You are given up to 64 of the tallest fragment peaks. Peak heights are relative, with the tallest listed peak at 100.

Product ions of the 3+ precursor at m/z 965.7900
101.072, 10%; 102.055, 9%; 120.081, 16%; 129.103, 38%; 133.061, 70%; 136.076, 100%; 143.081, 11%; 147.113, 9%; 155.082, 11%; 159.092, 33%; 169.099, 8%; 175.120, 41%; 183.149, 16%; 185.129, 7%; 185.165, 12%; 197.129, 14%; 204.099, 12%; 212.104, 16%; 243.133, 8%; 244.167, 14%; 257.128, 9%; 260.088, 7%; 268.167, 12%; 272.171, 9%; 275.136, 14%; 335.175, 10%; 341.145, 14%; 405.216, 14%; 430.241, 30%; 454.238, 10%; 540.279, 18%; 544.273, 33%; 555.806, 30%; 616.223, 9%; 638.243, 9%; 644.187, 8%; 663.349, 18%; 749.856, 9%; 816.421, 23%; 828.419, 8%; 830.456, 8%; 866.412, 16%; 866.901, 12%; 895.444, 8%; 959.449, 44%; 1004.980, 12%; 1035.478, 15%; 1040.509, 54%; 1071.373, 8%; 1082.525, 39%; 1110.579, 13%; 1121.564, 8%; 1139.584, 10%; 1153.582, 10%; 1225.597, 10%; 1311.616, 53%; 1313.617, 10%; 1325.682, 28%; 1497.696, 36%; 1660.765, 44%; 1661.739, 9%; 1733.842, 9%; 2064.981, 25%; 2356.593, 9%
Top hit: SSGDTANVVGYLAYWGDVSHYLTTYR (90%)
Calculated mass: 2894.3511 Da
Error: -1.0 ppm
Matched intensity: 43%
Cleavages seen: 11 of 25
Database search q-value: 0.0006
Source protein: PX domain-containing protein (Tb07.26A24.860, Q57X66)
Location: 318-343
Residues the ladder does not order: S1-V8, G10-L12, G16-D17, S19-H20, Y21-L22, T23-Y25
Interpreted peaks: y1 175.120 | y4 540.279 | y6 816.421 | y8 1040.509 | y9 1139.584 | y11 1311.616 | y12 1497.696 | y13 1660.765 | y14 2+ 866.412 | y17 2064.981 | y18 2+ 1082.525 | y9-H2O 1121.564 | b7-NH3 616.223 | a3 204.099 | internal LA 185.129 | internal SGD 260.088 | immonium Y 136.076 | immonium W 159.092

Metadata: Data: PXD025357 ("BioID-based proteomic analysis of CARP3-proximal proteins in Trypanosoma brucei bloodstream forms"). The specimen is from Trypanosoma brucei. The proteins were cleaved with trypsin. These spectra were measured on Q Exactive. Fragments with a clear isotope pattern were recalculated as singly charged ions.